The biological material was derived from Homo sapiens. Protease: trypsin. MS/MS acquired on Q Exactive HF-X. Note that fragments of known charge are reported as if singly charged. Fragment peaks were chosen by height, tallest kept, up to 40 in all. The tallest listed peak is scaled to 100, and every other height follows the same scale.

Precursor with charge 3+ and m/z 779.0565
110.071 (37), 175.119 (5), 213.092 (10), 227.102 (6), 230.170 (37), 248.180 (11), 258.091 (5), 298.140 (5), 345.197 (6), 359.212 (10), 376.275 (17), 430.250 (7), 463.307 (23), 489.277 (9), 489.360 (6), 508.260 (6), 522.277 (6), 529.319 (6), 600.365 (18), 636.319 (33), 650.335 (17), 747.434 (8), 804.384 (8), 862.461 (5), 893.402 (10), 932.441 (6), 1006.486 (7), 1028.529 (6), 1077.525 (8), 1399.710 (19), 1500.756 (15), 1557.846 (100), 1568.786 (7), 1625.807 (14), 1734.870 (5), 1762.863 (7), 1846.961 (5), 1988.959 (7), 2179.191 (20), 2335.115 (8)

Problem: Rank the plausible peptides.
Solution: (+229.16)-DYQPC(+57.02)LAGPNQDFHSK(+229.16)
ID confidence: very strong
Next best: n/a

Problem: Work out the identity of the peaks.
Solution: immonium H = 110.071, whole tag = 230.170, b1 = 345.197, y1 = 376.275, y2 = 463.307, b2 = 508.260, y3 = 600.365, b3 = 636.319, y4 = 747.434, y5 = 862.461, b5 = 893.402, b6 = 1006.486, b7 = 1077.525